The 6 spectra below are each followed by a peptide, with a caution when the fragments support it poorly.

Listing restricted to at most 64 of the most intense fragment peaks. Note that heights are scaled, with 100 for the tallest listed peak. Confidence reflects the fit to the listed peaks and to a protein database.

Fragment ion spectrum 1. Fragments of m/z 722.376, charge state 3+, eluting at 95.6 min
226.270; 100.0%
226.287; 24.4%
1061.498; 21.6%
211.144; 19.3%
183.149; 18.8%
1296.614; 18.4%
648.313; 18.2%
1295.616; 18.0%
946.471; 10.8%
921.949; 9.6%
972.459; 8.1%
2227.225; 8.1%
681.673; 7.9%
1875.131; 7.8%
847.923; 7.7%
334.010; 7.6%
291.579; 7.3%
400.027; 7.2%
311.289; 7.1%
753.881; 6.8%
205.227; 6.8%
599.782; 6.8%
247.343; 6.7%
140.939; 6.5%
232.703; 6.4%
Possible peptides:
1. IPLFSAAGLPHN(+0.98)DIAAQIC(+57.02)R	good, 85%
2. none of these	speculative, 15%
Fragment assignments: 1061.498 y(9); 211.144 b(2); 183.149 a(2); 1296.614 y(11) iso1; 648.313 y(11)++; 1295.616 y(11); 946.471 y(8); 847.923 y(16)++; 599.782 y(10)++

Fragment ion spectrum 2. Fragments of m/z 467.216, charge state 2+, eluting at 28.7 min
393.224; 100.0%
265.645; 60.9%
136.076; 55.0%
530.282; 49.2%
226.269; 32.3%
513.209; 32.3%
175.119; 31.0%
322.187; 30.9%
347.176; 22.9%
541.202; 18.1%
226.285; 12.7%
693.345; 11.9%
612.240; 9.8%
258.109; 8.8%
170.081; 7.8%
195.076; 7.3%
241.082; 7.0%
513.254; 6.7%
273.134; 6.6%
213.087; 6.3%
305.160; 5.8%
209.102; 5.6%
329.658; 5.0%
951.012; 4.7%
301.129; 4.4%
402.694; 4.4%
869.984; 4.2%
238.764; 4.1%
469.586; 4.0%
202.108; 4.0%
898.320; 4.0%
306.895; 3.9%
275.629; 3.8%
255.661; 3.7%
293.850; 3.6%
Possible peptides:
1. (-18.01)-EEYHAFR	fair, 65%
2. none of these	speculative, 35%
Fragment assignments: 393.224 y(3); 265.645 y(4)++; 136.076 immonium Y; 530.282 y(4); 513.209 a(4); 175.119 y(1); 322.187 y(2); 347.176 y(5)++; 541.202 b(4); 693.345 y(5); 612.240 b(5); 241.082 b(2); 513.254 y(4)-NH3; 273.134 int(YH-CO); 213.087 a(2); 305.160 y(2)-NH3; 209.102 int(HA); 301.129 int(YH); 402.694 y(6)-H2O++

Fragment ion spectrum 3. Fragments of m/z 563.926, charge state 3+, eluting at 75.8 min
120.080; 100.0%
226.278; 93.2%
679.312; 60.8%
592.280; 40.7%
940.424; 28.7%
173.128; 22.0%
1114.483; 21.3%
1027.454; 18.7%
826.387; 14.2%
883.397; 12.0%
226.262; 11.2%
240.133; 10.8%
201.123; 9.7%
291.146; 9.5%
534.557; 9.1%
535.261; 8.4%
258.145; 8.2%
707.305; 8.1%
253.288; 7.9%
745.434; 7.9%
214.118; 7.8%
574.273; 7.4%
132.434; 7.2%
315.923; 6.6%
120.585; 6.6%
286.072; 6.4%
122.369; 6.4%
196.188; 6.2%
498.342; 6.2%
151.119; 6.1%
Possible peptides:
1. GSLGGGFSSGGFSGGS(-18.01)FSR	tentative, 45%
2. GSLGGGFSSGGFSGGSFS(-18.01)R	tentative, 45%
3. none of these	speculative, 10%
The fragments leave the site open.
Fragment assignments (first sequence): 120.080 immonium F; 679.312 y(7); 592.280 y(6); 940.424 y(10); 173.128 int(SL-CO); 1114.483 y(12); 1027.454 y(11); 826.387 y(8); 883.397 y(9); 240.133 b(3)-H2O; 201.123 int(SL); 535.261 y(5); 258.145 b(3); 574.273 y(6)-H2O

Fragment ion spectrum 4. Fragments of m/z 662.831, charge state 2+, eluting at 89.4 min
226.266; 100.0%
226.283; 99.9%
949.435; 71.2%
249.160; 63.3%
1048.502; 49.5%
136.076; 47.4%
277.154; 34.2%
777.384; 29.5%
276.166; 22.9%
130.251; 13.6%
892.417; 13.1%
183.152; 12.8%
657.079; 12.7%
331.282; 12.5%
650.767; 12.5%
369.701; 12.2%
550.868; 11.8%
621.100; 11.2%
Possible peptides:
1. LYVGN(+0.98)LSWDTR	firm, 99%
Fragment assignments: 949.435 y(8); 249.160 a(2); 1048.502 y(9); 136.076 immonium Y; 277.154 b(2); 777.384 y(6); 276.166 y(2); 892.417 y(7)

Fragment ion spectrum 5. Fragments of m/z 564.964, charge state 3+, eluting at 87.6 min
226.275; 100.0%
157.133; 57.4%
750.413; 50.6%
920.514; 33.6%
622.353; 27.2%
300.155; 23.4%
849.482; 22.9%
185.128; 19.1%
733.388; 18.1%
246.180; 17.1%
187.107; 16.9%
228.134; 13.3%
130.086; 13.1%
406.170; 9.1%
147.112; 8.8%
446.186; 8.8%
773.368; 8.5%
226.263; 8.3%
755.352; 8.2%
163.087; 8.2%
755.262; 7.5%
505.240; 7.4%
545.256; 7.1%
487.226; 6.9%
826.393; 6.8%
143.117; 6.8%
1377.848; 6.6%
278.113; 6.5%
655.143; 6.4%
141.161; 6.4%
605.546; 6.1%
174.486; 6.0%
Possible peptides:
1. ALDVSDTAAVQSW(+3.99)VVK	good, 85%
2. none of these	speculative, 15%
Fragment assignments: 157.133 a(2); 750.413 y(6); 920.514 y(8); 622.353 y(5); 300.155 b(3); 849.482 y(7); 185.128 b(2); 733.388 y(6)-NH3; 246.180 y(2); 187.107 int(VS); 228.134 int(VQ); 130.086 y(1)-NH3; 406.170 int(QSW(+3.99)); 147.112 y(1); 773.368 b(8); 755.352 b(8)-H2O; 505.240 int(VQSW(+3.99)); 826.393 b(9)-H2O; 278.113 int(SW(+3.99))

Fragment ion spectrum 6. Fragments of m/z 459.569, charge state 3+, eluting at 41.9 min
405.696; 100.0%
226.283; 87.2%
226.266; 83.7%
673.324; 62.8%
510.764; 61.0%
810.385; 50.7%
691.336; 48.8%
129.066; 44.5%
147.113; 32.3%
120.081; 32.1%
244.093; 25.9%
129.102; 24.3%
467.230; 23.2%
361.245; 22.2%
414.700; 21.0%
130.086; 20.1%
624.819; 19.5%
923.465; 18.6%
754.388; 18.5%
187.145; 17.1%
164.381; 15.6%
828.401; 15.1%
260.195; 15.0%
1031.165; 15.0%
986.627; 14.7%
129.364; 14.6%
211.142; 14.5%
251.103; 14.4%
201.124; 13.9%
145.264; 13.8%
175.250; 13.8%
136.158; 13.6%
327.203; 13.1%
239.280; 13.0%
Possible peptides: not identified

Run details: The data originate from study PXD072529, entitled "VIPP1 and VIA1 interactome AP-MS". Organisms in this study: Synechocystis sp. PCC 6803 and Chlamydomonas reinhardtii. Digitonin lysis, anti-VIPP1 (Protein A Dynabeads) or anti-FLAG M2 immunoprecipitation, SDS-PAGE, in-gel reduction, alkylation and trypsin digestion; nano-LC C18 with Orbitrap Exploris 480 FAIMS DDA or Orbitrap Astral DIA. Conditions of this sample: extract: co-immunoprecipitation eluate, in-gel trypsin digest. Cleaved with trypsin. Dissociation method: HCD.